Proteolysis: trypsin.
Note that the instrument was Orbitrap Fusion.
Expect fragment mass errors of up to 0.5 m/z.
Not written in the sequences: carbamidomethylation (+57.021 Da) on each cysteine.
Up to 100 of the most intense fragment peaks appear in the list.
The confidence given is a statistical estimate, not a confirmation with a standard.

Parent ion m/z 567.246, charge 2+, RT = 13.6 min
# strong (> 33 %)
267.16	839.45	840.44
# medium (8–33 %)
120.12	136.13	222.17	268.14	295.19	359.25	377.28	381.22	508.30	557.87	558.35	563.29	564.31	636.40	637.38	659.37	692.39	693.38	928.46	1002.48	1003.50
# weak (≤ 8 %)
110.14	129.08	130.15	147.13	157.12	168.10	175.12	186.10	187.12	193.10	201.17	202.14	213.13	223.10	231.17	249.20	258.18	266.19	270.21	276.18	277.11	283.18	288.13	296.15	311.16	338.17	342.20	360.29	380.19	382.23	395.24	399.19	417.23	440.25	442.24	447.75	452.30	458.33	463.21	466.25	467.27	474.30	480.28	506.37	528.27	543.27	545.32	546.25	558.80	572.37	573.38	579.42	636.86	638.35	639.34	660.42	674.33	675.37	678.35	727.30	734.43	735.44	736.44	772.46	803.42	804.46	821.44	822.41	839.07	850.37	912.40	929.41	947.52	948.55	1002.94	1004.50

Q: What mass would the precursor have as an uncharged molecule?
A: Evaluating 2 × (m/z − 1.00728) gives 1132.477 Da.

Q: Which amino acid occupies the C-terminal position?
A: Residue: lysine (K).

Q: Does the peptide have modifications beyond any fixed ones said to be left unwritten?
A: No.

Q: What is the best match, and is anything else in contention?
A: {"MYFEGETEK": "99%"}

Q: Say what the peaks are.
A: {"147.13": "y1", "276.18": "y2", "377.28": "y3", "506.37": "y4", "563.29": "y5", "692.39": "y6", "839.45": "y7", "1002.48": "y8", "295.19": "b2", "442.24": "b3", "258.18": "y2-H2O", "359.25": "y3-H2O", "674.33": "y6-H2O", "821.44": "y7-H2O", "267.16": "a2", "543.27": "a4", "558.35": "precursor-H2O++", "120.12": "immonium F", "136.13": "immonium Y", "564.31": "y5 isotope", "693.38": "y6 isotope", "840.44": "y7 isotope"}

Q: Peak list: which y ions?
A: y1, y2, y3, y4, y5, y6, y7 and y8.

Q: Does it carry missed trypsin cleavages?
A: There are none.

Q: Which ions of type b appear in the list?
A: b2 and b3.

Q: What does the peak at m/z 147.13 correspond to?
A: Assignment for m/z 147.13: y1, i.e. the last residue (K), charge 1+.